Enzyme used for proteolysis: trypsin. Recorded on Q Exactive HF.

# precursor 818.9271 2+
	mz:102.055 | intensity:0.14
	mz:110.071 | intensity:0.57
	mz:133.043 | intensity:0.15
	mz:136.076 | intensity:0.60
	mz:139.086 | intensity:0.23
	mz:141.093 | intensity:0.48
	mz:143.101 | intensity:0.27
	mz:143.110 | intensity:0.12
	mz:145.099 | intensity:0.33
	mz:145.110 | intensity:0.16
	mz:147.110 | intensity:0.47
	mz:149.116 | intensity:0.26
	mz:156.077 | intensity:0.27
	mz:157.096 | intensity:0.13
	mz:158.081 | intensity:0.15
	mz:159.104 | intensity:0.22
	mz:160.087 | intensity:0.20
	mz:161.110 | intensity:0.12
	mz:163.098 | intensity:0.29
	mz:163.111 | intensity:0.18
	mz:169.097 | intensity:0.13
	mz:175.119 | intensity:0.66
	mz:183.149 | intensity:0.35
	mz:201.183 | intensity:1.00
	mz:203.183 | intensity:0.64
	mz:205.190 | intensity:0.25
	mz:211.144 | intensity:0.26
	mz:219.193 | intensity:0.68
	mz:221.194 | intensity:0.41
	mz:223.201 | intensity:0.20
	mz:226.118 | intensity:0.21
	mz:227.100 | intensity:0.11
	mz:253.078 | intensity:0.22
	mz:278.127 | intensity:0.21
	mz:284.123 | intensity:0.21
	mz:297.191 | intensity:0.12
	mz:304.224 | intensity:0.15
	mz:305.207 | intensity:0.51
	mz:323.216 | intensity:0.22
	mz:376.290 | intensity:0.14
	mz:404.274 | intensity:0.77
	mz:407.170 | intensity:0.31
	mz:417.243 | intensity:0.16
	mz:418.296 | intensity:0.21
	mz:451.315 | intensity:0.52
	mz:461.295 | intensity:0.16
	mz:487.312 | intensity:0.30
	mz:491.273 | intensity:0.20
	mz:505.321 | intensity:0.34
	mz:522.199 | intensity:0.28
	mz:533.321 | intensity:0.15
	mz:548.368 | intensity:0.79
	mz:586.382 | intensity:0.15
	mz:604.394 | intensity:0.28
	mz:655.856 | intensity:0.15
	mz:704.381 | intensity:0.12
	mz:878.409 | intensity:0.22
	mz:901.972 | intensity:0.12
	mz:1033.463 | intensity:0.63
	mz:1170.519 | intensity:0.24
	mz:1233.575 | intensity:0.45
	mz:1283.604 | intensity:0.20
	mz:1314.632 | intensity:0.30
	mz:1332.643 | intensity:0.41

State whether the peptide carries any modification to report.
Yes, namely an iTRAQ 8-plex tag on the N-terminus.

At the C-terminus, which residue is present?
Arginine [R].

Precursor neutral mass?
Computed: 1635.840 Da. Method: (m/z − 1.00728) × 2.

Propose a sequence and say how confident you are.
1. (itraq8)-VTVPIVSDDECR 99%

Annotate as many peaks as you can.
m/z 404.27: b1
m/z 175.12: y1
m/z 1033.46: y9
m/z 1233.58: y11
m/z 505.32: b2
m/z 407.17: y3
m/z 487.31: b2-18
m/z 522.20: y4
m/z 604.39: b3
m/z 278.13: y2
m/z 586.38: b3-18
m/z 102.06: immonium E
m/z 376.29: a1

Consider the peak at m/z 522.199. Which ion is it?
m/z 522.199 corresponds to y4, i.e. the last 4 residues (DECR), charge 1+.

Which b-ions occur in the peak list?
b1, b2 and b3.